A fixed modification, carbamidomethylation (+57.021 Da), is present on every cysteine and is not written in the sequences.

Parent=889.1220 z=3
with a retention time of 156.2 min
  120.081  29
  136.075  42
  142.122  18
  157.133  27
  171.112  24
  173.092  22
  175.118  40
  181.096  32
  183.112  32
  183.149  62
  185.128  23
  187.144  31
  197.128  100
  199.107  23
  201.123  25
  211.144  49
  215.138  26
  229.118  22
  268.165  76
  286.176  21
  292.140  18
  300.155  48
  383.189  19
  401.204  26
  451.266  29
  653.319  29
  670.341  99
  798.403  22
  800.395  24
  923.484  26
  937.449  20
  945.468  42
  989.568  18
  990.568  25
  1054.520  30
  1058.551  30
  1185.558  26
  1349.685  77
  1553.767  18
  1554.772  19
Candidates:
#1 ITALDLAGDELGFPGHLFQPHFNR, 90%
Modifications: none
Calculated mass: 2664.3449 Da
Intensity explained: 65%
Bond coverage: 9 of 23
Protein match: Adenosine deaminase (add, B4EVZ1)
Position in protein: 163-186
Protein's organism: Proteus mirabilis
Order not shown by the fragments: I1-T2, L4-L11, G12-F13, P14-H16, P20-N23
Ion assignments: 175.118 is y1 +R; 670.341 is y5; 798.403 is y6 +Q; 945.468 is y7 +F; 1058.551 is y8 +L; 1349.685 is y11 +PGH; 1553.767 is y13 +GF; 215.138 is b2 +IT; 286.176 is b3 +A; 653.319 is y5-NH3; 197.128 is b2-H2O; 268.165 is b3-H2O; 187.144 is a2; 157.133 is AL-CO internal; 171.112 is LG internal; 173.092 is TA internal; 185.128 is AL internal; 201.123 is LD-CO internal; 229.118 is LD internal; 292.140 is PGH internal; 300.155 is ALD internal; 401.204 is TALD internal; 120.081 is immonium F; 1554.772 is y13 13C

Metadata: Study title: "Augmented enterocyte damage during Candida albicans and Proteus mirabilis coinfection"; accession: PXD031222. The study's record names Candida albicans and Proteus mirabilis HI4320. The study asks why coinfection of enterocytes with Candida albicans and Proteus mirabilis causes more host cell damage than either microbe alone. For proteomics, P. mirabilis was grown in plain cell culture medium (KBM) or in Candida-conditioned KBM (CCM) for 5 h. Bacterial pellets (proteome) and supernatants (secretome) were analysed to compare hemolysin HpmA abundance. Conditions of this sample: strain: HI4320; medium: KBM cell culture medium; treatment: none (unconditioned medium); time: 5 h. The digestion used trypsin. Data were collected on Q Exactive HF.